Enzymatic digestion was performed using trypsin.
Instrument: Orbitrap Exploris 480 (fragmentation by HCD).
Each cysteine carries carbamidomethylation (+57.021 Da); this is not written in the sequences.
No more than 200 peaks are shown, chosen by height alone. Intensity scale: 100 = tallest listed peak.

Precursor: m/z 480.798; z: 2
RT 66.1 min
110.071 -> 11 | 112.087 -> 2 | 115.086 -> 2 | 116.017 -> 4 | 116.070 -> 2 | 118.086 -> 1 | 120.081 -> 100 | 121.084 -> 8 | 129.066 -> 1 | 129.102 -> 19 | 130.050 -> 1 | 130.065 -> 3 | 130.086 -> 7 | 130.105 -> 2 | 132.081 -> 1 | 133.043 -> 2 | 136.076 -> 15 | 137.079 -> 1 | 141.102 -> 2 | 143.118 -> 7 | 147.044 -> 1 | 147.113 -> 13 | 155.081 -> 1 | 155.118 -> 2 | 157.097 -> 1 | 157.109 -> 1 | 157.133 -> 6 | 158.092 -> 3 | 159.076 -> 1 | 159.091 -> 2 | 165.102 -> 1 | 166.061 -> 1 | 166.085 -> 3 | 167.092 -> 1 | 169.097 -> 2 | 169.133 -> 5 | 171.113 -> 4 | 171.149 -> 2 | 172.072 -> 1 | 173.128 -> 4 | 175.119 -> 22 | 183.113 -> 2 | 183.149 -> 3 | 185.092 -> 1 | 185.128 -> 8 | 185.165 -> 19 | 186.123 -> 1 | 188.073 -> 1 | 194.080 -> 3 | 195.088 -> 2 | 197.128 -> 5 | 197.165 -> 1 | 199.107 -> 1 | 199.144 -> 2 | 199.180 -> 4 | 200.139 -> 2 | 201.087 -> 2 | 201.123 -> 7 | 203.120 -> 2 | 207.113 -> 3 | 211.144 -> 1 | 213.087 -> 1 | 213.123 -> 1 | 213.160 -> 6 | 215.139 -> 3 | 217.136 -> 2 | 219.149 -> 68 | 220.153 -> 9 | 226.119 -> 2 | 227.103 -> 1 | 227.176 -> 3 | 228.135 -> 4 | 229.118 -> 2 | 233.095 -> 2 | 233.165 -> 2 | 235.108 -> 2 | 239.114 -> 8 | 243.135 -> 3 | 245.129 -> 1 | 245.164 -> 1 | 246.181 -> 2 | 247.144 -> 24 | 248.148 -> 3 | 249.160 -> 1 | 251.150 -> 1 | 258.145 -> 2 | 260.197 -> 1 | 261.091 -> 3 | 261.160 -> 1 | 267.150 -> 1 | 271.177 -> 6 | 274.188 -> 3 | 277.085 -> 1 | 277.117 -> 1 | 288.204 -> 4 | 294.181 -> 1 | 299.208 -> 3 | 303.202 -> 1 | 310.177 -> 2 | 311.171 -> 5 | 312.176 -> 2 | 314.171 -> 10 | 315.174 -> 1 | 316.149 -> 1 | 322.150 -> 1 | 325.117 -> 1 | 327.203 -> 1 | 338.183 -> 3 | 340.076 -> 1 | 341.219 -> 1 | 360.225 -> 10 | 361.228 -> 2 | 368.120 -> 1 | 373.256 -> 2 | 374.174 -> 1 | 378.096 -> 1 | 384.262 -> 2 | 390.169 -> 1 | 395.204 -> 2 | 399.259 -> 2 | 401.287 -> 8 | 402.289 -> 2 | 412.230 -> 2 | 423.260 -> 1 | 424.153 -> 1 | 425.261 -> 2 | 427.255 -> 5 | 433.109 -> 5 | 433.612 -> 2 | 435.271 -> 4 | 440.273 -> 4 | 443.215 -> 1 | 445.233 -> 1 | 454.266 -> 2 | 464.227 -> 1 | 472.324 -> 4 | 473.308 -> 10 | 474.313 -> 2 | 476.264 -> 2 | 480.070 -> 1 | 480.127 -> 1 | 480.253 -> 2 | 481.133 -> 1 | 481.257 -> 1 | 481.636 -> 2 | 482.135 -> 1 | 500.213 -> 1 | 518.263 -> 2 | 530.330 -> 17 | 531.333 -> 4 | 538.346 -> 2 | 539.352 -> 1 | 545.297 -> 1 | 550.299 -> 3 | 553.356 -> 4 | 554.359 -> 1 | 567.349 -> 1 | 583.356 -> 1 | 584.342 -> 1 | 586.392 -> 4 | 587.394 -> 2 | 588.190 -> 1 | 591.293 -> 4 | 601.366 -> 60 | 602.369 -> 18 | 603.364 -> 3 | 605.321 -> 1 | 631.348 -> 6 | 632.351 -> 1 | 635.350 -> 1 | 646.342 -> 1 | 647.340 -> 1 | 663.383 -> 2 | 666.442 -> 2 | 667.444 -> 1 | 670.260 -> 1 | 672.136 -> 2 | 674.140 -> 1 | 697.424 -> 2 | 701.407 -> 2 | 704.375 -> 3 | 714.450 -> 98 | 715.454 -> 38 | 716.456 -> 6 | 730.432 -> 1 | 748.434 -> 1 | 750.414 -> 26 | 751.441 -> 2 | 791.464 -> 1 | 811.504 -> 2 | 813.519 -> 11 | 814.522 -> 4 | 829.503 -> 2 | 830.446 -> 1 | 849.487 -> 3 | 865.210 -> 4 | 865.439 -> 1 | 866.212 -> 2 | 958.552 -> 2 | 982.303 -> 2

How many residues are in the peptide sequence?
8 residues in total.

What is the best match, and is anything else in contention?
FVIAEIIR [very high, 99%]

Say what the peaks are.
175.119 y1, 288.204 y2, 401.287 y3, 530.330 y4, 601.366 y5, 714.450 y6, 813.519 y7, 247.144 b2, 360.225 b3, 157.109 y1-H2O, 158.092 y1-NH3, 271.177 y2-NH3, 384.262 y3-NH3, 583.356 y5-H2O, 584.342 y5-NH3, 697.424 y6-NH3, 219.149 a2, 157.133 internal IA-CO, 185.128 internal IA, 199.180 internal II-CO, 201.087 internal AE, 215.139 internal EI-CO, 227.176 internal II, 243.135 internal EI, 314.171 internal IAE, 427.255 internal IAEI, 112.087 R-NH3 immonium, 120.081 F immonium, 121.084 F immonium isotope, 220.153 a2 isotope, 248.148 b2 isotope, 315.174 internal IAE isotope, 361.228 b3 isotope, 402.289 y3 isotope, 531.333 y4 isotope, 602.369 y5 isotope, 715.454 y6 isotope, 716.456 y6 2nd isotope, 814.522 y7 isotope
Probably mixed in: LVSLDFIR, charge 2, m/z 481.79; its peaks: 213.160 b2, 435.271 y3, 550.299 y4, 663.383 y5, 750.414 y6, 849.487 y7